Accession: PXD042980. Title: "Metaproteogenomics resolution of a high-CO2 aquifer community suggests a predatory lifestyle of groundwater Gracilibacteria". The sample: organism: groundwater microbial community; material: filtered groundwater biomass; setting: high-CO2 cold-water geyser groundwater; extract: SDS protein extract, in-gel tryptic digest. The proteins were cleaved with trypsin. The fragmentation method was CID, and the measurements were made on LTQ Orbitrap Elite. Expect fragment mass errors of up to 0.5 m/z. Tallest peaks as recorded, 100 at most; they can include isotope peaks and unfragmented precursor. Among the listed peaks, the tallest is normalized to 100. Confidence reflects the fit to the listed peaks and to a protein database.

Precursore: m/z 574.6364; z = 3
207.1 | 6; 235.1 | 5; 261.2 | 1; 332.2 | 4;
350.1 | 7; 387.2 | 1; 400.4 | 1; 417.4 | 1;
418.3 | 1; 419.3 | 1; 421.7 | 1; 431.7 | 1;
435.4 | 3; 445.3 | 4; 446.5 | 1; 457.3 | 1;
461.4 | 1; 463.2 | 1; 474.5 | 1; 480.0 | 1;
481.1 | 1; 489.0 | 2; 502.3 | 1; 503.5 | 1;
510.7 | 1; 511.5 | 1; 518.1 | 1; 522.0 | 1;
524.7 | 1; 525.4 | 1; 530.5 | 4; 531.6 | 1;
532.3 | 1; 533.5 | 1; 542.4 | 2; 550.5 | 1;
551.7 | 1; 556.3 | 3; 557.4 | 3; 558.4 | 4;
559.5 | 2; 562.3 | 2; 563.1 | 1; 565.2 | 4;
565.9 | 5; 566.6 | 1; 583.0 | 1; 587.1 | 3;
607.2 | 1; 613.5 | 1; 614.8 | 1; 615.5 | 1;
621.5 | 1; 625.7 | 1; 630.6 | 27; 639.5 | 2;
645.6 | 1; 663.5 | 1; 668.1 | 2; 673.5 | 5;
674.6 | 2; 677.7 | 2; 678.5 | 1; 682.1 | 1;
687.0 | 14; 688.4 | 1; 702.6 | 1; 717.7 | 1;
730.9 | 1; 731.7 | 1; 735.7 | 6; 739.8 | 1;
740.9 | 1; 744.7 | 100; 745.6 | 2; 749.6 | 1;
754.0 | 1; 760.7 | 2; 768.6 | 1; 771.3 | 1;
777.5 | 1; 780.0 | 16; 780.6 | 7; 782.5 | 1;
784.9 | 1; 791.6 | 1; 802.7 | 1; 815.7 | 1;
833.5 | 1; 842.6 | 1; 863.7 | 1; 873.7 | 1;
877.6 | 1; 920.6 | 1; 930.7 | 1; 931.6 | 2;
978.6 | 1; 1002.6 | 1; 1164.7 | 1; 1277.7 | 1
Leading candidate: YADLSLKEEDLIAGGK
Match confidence: 0.99
Alternatives: none
Modifications: none
Precursor error: -0.6 ppm
Cleavages seen: 8 of 15
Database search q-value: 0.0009
Assignments: a2 = 207.1, b2 = 235.1, b3 = 350.1, y5 = 445.3, y5 M+1 = 446.5, y10^2+ = 530.5, y6 = 558.4, y6 M+1 = 559.5, y11^2+ = 587.1, y12^2+ or b11-H2O^2+ = 630.6, y7 = 673.5, y7 M+1 = 674.6, y13^2+ or b12-H2O^2+ = 687.0, y14-H2O^2+ = 735.7, y14^2+ = 744.7, y15^2+ = 780.0